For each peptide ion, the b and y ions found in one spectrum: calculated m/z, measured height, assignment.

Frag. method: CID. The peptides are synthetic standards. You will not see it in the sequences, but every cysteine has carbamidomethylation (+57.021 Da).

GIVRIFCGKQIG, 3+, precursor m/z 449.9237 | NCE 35
[
171.113|5.7 b2
189.123|0.6 y2
213.645|0.5 b4++
223.142|0.6 y4++
251.653|0.2 y5++
270.181|1.3 b3
270.187|1.3 b5++
317.182|0.2 y3
331.668|2.8 y6++
343.721|3.2 b6++
405.202|2.9 y7++
423.736|9.7 b7++
426.282|0.9 b4
445.277|0.2 y4
461.744|0.1 y8++
502.298|6.3 y5
516.295|0.8 b9++
539.366|1.5 b5
539.795|11.8 y9++
580.324|13.0 b10++
589.329|100.0 y10++
636.866|9.6 b11++
645.871|0.3 y11++
662.329|4.0 y6
686.435|1.8 b6
809.397|0.5 y7
846.465|0.5 b7
903.487|0.1 b8
1031.582|0.4 b9
]

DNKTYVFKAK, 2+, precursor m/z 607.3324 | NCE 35
[
218.150|4.0 y2
230.077|1.9 b2
346.245|3.8 y3
358.172|4.6 b3
361.179|0.3 b6++
378.226|0.2 y6++
428.750|0.7 y7++
434.714|0.5 b7++
459.220|8.4 b4
493.313|30.9 y4
498.761|0.7 b8++
534.280|4.5 b9++
549.819|100.0 y9++
592.382|12.1 y5
622.283|2.4 b5
721.352|5.1 b6
755.445|31.2 y6
856.493|55.5 y7
868.420|4.8 b7
984.588|5.0 y8
996.515|6.1 b8
1067.552|6.3 b9
1098.631|0.1 y9
]

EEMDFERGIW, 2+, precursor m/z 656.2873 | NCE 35
[
205.097|41.5 y1
259.092|4.5 b2
318.181|4.2 y2
330.677|0.1 y5++
375.203|2.8 y3
390.133|1.7 b3
404.211|0.4 y6++
461.725|1.1 y7++
469.190|1.2 b7++
497.700|3.0 b8++
505.160|2.1 b4
527.245|8.4 y8++
531.304|23.7 y4
554.242|23.5 b9++
660.346|0.5 y5
781.271|2.3 b6
807.415|17.4 y6
922.442|14.1 y7
937.372|7.2 b7
994.393|5.5 b8
1053.482|10.9 y8
1107.478|100.0 b9
1182.525|0.3 y9
]

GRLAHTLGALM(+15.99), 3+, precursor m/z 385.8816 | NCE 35
[
166.053|28.7 y1
214.130|0.1 b2
268.159|1.3 b5++
279.137|4.8 y2
318.682|1.2 b6++
327.214|0.7 b3
350.174|1.3 y3
375.224|1.8 b7++
379.697|18.7 y7++
398.251|0.3 b4
403.735|3.0 b8++
407.196|0.9 y4
415.215|0.1 y8++
439.254|33.7 b9++
471.758|0.2 y9++
495.796|100.0 b10++
520.280|0.4 y5
535.310|1.1 b5
549.808|0.3 y10++
621.328|0.9 y6
636.358|0.2 b6
749.442|0.1 b7
829.424|0.1 y8
877.500|0.7 b9
]